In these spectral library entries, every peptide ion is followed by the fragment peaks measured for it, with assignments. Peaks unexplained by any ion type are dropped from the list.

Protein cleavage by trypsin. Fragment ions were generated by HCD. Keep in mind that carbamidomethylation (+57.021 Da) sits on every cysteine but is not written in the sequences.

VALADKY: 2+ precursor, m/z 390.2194
72.081  999 "imm V"
84.081  129 "imm K-NH3"
86.097  355 "imm L/I"
136.076  52 "imm Y"
143.118  311 "a2"
157.133  55 "internal AL-CO"
171.113  204 "b2"
185.129  54 "internal AL"
244.129  99 "internal DK"
300.155  20 "internal LAD"
305.165  22 "y5++"
310.176  63 "y2"
315.165  22 "internal ADK"
371.193  16 "internal ALAD"
425.201  41 "y3"
496.239  74 "y4"
609.323  107 "y5"
680.362  54 "y6"
Estimated probability: 98%

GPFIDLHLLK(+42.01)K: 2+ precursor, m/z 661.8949
110.071  258 "imm H"
120.081  999 "imm F"
126.092  173 "imm K(ac)-NH3"
127.087  416 "a2"
129.102  318 "y1-H2O"
130.086  167 "y1-NH3"
143.118  239 "imm K(ac)"
147.113  326 "y1"
155.081  558 "b2"
302.147  236 "b3"
317.218  186 "y2"
479.263  142 "internal IDLH"
543.385  108 "y4"
908.561  180 "y7"
Estimated probability: 90%

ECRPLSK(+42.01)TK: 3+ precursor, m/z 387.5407
84.045  204 "imm E-H2O"
84.081  999 "imm K-NH3"
86.097  371 "imm L/I"
102.055  106 "a1"
112.087  113 "imm R-NH3"
126.091  286 "imm K(ac)-NH3"
129.102  298 "y1-H2O"
130.086  174 "y1-NH3"
143.118  252 "imm K(ac)"
147.113  205 "y1"
214.589  156 "b3-H2O++"
248.160  179 "y2"
418.266  110 "y3"
428.170  728 "b3-H2O"
436.270  81 "y7++"
505.297  384 "y4"
516.287  107 "y8++"
Estimated probability: 90%